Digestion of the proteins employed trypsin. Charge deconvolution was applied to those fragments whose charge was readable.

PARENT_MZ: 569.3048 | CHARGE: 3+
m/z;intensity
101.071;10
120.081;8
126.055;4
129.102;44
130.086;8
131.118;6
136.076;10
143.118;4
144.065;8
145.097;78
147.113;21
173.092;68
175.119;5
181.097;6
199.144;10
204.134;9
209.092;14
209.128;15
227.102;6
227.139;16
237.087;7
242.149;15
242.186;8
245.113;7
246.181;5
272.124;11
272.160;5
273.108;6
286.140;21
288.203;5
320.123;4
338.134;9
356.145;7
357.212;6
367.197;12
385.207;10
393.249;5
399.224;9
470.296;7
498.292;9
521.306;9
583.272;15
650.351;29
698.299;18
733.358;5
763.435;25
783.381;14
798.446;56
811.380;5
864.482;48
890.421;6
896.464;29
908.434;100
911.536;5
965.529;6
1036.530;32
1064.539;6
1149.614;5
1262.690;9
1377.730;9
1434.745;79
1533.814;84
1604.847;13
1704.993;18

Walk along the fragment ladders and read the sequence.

The precursor at m/z 569.3048 with charge 3+ has a neutral mass of 1704.893 Da.

y series from the C-terminal end, starting value H2O + H+ (19.018):
y1 147.113: +128.095 = K
y2 204.134: +57.021 = G
y3 367.197: +163.063 = Y
y5 583.272: +216.075 = a gap, perhaps D + T, or E + S
y6 698.299: +115.027 = a gap consistent with D
y7 811.380: +113.081 = L/I
y8 908.434: +97.054 = P
y9 1036.530: +128.096 = K
y10 1149.614: +113.084 = L/I
y11 1262.690: +113.076 = L/I
y12 1377.730: +115.040 = D
y13 1434.745: +57.015 = G
y14 1533.814: +99.069 = V
y15 1604.847: +71.033 = A
Step from the last y ion to MH+: 101.05 = T

b ions read from the N-terminal end; the starting point is a proton (1.007):
b2 173.092: +172.085 = a gap, perhaps A + T
b3 272.160: +99.068 = V

Result: TAVGDLLKPL[115.027][216.075]YGK, incomplete where a mass is shown. L = Leu or Ile.

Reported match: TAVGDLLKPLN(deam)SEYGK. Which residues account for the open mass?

115.027: N(deam), 115.027 by calculation
216.075: SE, 216.075 by calculation
Whole peptide: calculated 1704.893 Da, measured 1704.893.

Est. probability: 0.99
Fragment ions: 147.113 -> y1, 204.134 -> y2, 367.197 -> y3, 583.272 -> y5, 698.299 -> y6, 811.380 -> y7, 908.434 -> y8, 1036.530 -> y9, 1149.614 -> y10, 1262.690 -> y11, 1377.730 -> y12, 1434.745 -> y13, 1533.814 -> y14, 1604.847 -> y15, 173.092 -> b2, 272.160 -> b3, 129.102 -> y1-H2O, 130.086 -> y1-NH3, 890.421 -> y8-H2O, 145.097 -> a2, 242.186 -> LK internal, 272.124 -> VGD internal, 286.140 -> GDL internal, 385.207 -> VGDL internal, 399.224 -> GDLL internal, 470.296 -> DLLK internal, 136.076 -> imm(Y)